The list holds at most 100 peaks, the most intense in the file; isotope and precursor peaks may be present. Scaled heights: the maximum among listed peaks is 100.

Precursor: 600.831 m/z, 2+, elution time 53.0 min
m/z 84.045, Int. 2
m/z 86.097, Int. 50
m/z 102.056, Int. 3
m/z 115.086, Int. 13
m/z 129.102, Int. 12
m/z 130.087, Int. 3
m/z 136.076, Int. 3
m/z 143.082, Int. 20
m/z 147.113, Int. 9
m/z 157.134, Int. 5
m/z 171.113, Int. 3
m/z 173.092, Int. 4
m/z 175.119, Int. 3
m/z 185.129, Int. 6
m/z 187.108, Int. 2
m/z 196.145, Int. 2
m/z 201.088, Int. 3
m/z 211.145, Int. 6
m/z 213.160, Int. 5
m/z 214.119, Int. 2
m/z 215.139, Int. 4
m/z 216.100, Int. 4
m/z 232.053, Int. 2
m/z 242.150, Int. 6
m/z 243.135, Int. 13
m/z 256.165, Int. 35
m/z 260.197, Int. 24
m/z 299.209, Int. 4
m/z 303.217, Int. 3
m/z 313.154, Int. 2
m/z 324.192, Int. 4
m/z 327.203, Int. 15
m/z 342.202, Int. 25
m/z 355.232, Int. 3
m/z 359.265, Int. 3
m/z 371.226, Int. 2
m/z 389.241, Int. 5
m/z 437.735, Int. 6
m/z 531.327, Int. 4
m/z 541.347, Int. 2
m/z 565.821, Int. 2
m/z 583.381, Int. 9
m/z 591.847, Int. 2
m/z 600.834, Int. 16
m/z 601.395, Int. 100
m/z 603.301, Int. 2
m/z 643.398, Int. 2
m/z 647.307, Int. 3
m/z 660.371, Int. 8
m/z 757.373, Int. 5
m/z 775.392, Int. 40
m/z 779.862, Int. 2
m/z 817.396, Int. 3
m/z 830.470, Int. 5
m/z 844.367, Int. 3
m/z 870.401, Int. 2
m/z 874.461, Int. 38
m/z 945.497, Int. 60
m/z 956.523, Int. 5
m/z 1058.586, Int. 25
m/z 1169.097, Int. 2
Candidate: AALAVDEVERK 0.99
Calculated monoisotopic mass: 1199.6510 Da
Explained intensity: 59%
Cleavages seen: 8 of 10
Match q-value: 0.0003
Order taken from the database: V8-E9
What each peak is:
m/z 147.11: y1 +K
m/z 303.22: y2 +R
m/z 531.33: y4 +VE
m/z 660.37: y5 +E
m/z 775.39: y6 +D
m/z 874.46: y7 +V
m/z 437.74: y7^2
m/z 945.50: y8 +A
m/z 1058.59: y9 +L
m/z 143.08: b2 +AA
m/z 256.17: b3 +L
m/z 327.20: b4 +A
m/z 129.10: y1-H2O
m/z 130.09: y1-NH3
m/z 757.37: y6-H2O
m/z 115.09: a2
m/z 299.21: a4
m/z 600.83: precursor^2
m/z 157.13: int(AL-CO)
m/z 171.11: int(AV)
m/z 185.13: int(AL)
m/z 355.23: int(ALAV)
m/z 84.05: imm. E-H2O
m/z 86.10: imm. L/I
m/z 102.06: imm. E

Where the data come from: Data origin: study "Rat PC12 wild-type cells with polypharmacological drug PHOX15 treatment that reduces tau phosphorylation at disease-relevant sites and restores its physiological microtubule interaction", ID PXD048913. Derived from Rattus norvegicus. The peptides result from digestion with trypsin. Data acquired on Q Exactive.